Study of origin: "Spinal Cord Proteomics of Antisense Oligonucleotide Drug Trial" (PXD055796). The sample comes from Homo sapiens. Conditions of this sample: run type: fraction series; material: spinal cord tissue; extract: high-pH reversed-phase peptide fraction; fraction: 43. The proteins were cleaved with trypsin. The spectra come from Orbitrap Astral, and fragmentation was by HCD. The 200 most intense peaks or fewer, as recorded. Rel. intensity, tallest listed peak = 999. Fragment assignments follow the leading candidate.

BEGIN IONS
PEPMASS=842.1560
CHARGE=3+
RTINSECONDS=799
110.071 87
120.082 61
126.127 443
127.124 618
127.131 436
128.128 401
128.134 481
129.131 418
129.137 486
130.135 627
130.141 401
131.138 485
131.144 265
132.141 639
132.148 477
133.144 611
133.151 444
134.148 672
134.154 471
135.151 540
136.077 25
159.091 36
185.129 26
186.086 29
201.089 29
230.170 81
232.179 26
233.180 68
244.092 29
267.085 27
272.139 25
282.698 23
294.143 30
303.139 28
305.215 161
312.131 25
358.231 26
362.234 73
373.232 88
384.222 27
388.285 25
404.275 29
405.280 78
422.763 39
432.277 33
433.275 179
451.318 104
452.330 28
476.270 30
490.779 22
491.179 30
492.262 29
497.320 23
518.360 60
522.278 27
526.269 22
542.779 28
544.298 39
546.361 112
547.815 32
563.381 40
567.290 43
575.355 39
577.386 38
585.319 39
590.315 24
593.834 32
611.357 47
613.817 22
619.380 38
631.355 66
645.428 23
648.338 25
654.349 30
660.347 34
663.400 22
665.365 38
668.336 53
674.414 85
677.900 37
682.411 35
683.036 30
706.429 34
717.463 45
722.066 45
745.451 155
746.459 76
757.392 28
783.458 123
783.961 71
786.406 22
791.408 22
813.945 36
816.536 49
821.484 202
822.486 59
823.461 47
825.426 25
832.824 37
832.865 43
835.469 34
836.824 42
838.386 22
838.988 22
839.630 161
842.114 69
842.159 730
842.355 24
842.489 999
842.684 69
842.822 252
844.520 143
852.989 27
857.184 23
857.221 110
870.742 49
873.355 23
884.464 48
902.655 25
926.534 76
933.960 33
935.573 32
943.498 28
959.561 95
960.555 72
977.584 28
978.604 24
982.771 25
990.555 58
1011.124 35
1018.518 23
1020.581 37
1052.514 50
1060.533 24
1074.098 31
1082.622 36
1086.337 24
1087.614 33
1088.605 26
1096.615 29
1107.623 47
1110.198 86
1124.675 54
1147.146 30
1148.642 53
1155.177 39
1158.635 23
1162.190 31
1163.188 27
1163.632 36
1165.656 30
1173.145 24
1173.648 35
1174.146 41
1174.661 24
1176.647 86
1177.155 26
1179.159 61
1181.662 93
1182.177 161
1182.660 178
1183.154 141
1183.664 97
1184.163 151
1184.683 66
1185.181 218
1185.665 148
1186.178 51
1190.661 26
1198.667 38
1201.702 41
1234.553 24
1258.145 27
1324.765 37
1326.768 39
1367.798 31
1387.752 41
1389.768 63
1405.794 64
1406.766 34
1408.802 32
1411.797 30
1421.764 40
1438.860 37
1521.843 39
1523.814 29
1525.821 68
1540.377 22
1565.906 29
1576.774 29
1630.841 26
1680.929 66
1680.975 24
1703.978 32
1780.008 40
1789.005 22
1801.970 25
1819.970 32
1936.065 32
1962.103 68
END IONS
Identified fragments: 451.318 y(1) +K(tmtpro) | 611.357 y(2) +C(cam) | 821.484 y(4) +PL | 977.584 y(5) +R | 1124.675 y(6) +F | 619.380 y(7)²⁺ +L | 1324.765 y(8) +S | 1565.906 y(10) +QL | 783.458 y(10)²⁺ | 1680.929 y(11) +D | 1780.008 y(12) +V | 362.234 b(1) +(tmtpro)-G | 433.275 b(2) +A | 546.361 b(3) +L | 674.414 b(4) +Q | 745.451 b(5) +A | 844.520 b(6) +V | 959.561 b(7) +D | 1087.614 b(8) +Q | 1703.978 b(13) | 1107.623 y(6)-NH3 | 1962.103 y(14)-NH3 | 1182.660 b(9)-H2O | 405.280 a(2) | 518.360 a(3) | 842.159 prec³⁺ | 384.222 int ALQA | 120.082 imm. F | 305.215 whole tag | 126.127 reporter ion | 127.124 reporter ion | 127.131 reporter ion | 128.128 reporter ion | 128.134 reporter ion | 129.131 reporter ion | 129.137 reporter ion | 130.135 reporter ion | 130.141 reporter ion | 131.138 reporter ion | 131.144 reporter ion | 132.141 reporter ion | 132.148 reporter ion | 133.144 reporter ion | 133.151 reporter ion | 134.148 reporter ion | 134.154 reporter ion | 135.151 reporter ion | 746.459 b(5) isotope | 783.961 y(10)²⁺ isotope | 822.486 y(4) isotope | 842.489 prec³⁺ isotope | 842.822 prec³⁺ 2nd isotope | 1183.664 b(9)-H2O isotope
Sequences that fit:
  (tmtpro)-GALQAVDQLSLFRPLC(cam)K(tmtpro): 0.99
Modifications: a TMTpro tag on the N-terminus, carbamidomethylation on C16 and a TMTpro tag on K17 | Molecular formula: C101[13C]14H192N26[15N]4O30S | Monoisotopic mass: 2523.4492 Da | Error: -1.2 ppm | Explained intensity: 68% | Cleavages seen: 15 of 16 | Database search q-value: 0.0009 | Protein: 2-hydroxyacyl-CoA lyase 2 (ILVBL, A1L0T0) | Location: 158-174 | Protein's organism: Homo sapiens